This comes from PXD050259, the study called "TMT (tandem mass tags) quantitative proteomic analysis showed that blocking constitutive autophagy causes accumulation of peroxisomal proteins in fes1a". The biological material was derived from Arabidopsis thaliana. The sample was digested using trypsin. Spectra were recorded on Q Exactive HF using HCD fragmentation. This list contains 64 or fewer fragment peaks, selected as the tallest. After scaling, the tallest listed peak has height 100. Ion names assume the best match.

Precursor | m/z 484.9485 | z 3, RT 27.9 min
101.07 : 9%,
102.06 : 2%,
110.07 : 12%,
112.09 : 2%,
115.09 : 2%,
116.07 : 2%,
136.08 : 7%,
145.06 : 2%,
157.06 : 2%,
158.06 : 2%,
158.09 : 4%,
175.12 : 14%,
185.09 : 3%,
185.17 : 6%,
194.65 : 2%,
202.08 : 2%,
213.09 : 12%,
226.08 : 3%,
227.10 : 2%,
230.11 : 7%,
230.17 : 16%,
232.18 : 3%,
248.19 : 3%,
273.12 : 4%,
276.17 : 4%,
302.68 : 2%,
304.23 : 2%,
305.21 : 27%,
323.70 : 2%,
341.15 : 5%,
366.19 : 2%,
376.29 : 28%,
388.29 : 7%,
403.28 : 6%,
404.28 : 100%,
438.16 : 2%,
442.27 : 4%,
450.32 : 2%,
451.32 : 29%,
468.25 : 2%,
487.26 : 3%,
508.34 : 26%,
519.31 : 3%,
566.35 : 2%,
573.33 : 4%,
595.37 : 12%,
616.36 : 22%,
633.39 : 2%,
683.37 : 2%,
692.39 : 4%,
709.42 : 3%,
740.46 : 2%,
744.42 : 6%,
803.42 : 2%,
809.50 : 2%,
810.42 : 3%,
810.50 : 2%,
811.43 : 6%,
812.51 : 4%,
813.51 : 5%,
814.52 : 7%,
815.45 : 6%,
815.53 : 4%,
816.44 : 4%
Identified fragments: immonium Q at 101.07, int. SG at 145.06, int. PD-CO at 185.09, int. NS at 202.08, int. PD at 213.09, intact tag at 305.21, int. PDQ at 341.15, a1 at 376.29, b1 at 404.28, y1 at 451.32, y6-NH3++ at 468.25, y2 at 508.34, y3 at 595.37, b3 at 616.36, y4-NH3 at 692.39, y4 at 709.42, b4 at 744.42
First choice: (tmtpro)-VPDQNSGK(tmtpro), probability 99%
Modified residues: a TMTpro tag on the N-terminus and a TMTpro tag on K8
Calculated monoisotopic mass: 1451.8229 Da
Precursor error: +0.5 ppm
Intensity explained: 60%
Cleavages seen: 6 of 7
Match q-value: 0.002
Stretches of unproven order: P2-D3